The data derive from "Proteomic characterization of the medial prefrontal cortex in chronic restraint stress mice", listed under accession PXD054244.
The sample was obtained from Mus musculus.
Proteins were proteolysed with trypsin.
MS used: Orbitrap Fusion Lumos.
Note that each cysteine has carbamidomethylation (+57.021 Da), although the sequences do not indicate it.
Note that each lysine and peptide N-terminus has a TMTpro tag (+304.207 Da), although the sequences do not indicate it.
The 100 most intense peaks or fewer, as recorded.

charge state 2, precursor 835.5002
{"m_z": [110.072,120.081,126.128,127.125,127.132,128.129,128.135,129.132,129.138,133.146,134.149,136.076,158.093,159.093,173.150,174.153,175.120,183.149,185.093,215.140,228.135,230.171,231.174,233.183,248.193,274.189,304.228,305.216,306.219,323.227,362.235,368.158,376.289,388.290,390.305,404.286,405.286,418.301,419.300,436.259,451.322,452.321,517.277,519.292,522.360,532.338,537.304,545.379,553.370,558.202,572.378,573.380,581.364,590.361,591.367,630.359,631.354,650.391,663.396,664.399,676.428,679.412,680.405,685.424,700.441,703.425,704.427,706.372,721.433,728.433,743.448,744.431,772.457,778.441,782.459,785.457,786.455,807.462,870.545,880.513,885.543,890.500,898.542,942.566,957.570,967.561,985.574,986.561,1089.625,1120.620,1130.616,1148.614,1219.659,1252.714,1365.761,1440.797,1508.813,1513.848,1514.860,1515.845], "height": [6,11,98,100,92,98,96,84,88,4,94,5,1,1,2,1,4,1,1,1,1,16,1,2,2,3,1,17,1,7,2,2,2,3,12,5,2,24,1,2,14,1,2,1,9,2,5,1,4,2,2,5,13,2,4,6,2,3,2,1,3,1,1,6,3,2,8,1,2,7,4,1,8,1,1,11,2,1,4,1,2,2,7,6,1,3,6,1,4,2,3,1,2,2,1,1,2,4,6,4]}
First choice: LYFGLSYAK
Chance of being right: 99%
Precursor error: +7.3 ppm
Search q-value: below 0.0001
Order not fixed by the main ion series: none
Assigned peaks:
m/z 120.081: immonium F
m/z 126.128: tag reporter
m/z 127.125: tag reporter
m/z 127.132: tag reporter
m/z 128.129: tag reporter
m/z 128.135: tag reporter
m/z 129.132: tag reporter
m/z 129.138: tag reporter
m/z 133.146: tag reporter
m/z 134.149: tag reporter
m/z 136.076: immonium Y
m/z 305.216: tag ion
m/z 306.219: tag ion isotope
m/z 390.305: a1
m/z 418.301: b1
m/z 419.300: b1 isotope
m/z 451.322: y1
m/z 522.360: y2
m/z 553.370: a2
m/z 581.364: b2
m/z 685.424: y3
m/z 700.441: a3
m/z 728.433: b3
m/z 772.457: y4
m/z 785.457: b4
m/z 786.455: b4 isotope
m/z 870.545: a5
m/z 885.543: y5
m/z 898.542: b5
m/z 942.566: y6
m/z 967.561: b6-H2O
m/z 985.574: b6
m/z 1089.625: y7